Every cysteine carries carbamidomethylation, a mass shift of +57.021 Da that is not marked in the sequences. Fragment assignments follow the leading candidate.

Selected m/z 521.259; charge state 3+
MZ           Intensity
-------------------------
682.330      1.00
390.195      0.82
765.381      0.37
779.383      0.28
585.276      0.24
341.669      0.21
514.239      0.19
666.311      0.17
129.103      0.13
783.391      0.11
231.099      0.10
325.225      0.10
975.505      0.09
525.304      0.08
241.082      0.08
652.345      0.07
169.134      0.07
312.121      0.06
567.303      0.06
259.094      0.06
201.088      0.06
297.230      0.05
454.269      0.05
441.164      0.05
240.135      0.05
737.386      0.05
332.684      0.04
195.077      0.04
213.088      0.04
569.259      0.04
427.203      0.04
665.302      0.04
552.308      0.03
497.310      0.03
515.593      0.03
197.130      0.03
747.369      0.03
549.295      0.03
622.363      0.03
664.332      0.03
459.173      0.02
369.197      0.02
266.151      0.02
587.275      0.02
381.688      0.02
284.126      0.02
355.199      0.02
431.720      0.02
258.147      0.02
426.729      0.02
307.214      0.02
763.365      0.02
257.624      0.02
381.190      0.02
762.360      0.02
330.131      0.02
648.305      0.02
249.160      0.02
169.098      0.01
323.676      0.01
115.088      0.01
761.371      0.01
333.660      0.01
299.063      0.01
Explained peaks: y3 427.203, y4 514.239, y4²⁺ 257.624, y5 585.276, y6 682.330, y6²⁺ 341.669, y7 779.383, y7²⁺ 390.195, y9 975.505, y10²⁺ 552.308, y12²⁺ 652.345, b2 259.094, b3 330.131, b4 459.173, b5 587.275, b7 783.391, y6-NH3 665.302, y7-H2O 761.371, y7-NH3 762.360, y7-H2O²⁺ 381.190, b2-H2O 241.082, b3-H2O 312.121, b4-H2O 441.164, b5-H2O 569.259, b6-H2O 666.311, b6-H2O²⁺ 333.660, b7-H2O 765.381, b8-H2O²⁺ 431.720, a2 231.099, internal PA 169.098, internal PV-CO 169.134, internal PV 197.130, internal EA 201.088, internal EK-H2O 240.135, internal EK 258.147, internal PPA 266.151, internal KPV 325.225, internal EKP 355.199, internal EKPV 454.269, internal PASHR 549.295
Likeliest peptide: EEAEKPVPPASHRD
Reliability: secure, 99%
PTMs: none; Elemental formula: C66H104N20O24; Taxon: Homo sapiens

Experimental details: In terms of species, the sample is from Homo sapiens. Fragmentation mode: HCD.